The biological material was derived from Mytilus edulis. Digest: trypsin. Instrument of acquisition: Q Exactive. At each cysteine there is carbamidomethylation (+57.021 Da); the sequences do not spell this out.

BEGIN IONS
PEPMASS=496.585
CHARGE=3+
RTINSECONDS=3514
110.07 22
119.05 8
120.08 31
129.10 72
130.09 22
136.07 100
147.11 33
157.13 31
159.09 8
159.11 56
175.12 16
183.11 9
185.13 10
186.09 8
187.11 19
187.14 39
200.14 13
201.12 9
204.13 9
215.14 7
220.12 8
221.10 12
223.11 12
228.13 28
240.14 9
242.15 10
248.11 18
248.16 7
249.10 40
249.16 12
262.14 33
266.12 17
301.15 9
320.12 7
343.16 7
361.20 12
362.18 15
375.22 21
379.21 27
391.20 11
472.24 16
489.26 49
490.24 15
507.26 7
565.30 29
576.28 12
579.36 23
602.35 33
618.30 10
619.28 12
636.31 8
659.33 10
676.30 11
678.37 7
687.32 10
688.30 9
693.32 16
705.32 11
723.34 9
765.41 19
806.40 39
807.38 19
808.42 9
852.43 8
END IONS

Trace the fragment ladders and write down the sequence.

The precursor ion at m/z 496.585 carries charge 3+, so its neutral mass is 1486.733 Da.

The y series goes from the C-terminus, and its starting value is water plus a proton (19.018):
y1 147.11: +128.09 = K
y2 262.14: +115.03 = D
y3 375.22: +113.08 = L/I
y4 489.26: +114.04 = N
y5 602.35: +113.09 = L/I
y6 765.41: +163.06 = Y
y7 852.43: +87.02 = S
What is left from the last y ion to MH+: 635.31 = a gap (residues unknown)

b series, N-terminal residue first, counted from a proton (1.007):
b2 266.12: +265.11 = a mass that would fit H + Q
b3 379.21: +113.09 = L/I
b4 507.26: +128.05 = Q
b5 636.31: +129.05 = E
b6 723.34: +87.03 = S

Partial sequence: [265.11 Da]LQESYLNLDK. Any L could be I.

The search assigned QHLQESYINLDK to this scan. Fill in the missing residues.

The gap of 265.11 is QH, calculated 265.117.
The peptide's calculated mass is 1486.742 Da.

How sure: near certain
Peak identities: 147.11 = y1 +K; 262.14 = y2 +D; 375.22 = y3 +L; 489.26 = y4 +N; 602.35 = y5 +I; 765.41 = y6 +Y; 852.43 = y7 +S; 266.12 = b2 +QH; 379.21 = b3 +L; 507.26 = b4 +Q; 636.31 = b5 +E; 723.34 = b6 +S; 362.18 = b6 2+; 129.10 = y1-H2O; 130.09 = y1-NH3; 472.24 = y4-NH3; 248.11 = b2-H2O; 249.10 = b2-NH3; 361.20 = b3-H2O; 490.24 = b4-NH3; 618.30 = b5-H2O; 619.28 = b5-NH3; 705.32 = b6-H2O; 200.14 = int IN-CO; 228.13 = int IN; 242.15 = int LQ; 343.16 = int NLD; 391.20 = int YIN; 110.07 = immonium H; 136.07 = immonium Y